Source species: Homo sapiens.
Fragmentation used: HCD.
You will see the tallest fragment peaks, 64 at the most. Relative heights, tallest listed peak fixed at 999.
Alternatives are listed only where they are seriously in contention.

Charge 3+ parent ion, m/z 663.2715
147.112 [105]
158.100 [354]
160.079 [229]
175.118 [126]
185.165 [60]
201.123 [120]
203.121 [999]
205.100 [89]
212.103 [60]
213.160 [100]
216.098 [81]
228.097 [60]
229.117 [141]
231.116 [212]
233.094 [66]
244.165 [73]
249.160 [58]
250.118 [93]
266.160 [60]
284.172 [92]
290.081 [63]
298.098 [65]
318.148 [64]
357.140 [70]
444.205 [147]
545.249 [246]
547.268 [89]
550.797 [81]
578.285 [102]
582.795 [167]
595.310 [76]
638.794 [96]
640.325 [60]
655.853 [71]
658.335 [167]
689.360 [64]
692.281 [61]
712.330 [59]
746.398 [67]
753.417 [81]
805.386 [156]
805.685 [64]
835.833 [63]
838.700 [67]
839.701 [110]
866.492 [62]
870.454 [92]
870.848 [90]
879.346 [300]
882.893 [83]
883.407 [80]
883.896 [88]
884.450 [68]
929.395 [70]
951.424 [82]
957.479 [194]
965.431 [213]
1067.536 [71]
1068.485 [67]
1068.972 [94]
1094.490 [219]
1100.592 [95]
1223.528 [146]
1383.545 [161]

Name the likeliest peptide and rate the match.
MVSGTEC[Carbamidomethyl]EEC[Carbamidomethyl]FLTC[Carbamidomethyl]HK - firm

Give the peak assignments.
y1 at 147.112, a2 at 203.121, b2 at 231.116, y2-H2O at 266.160, y2 at 284.172, int(EC[Carbamidomethyl]) at 290.081, int(C[Carbamidomethyl]H) at 298.098, b3 at 318.148, y3 at 444.205, y4 at 545.249, y5-H2O at 640.325, y5 at 658.335, y10^2 at 692.281, y13^2 at 835.833, y14-NH3^2 at 870.848, y14^2 at 879.346, y7 at 965.431, y8 at 1094.490, y9 at 1223.528, y10 at 1383.545

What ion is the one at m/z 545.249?
m/z 545.249 is y4: the last 4 residues (TCHK), charge 1+.

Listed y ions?
y1, y2, y3, y4, y5, y7, y8, y9, y10, y13 and y14.

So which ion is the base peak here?
The ion at m/z 203.121 is a2, corresponding to the first 2 residues (MV), charge 1+, minus CO.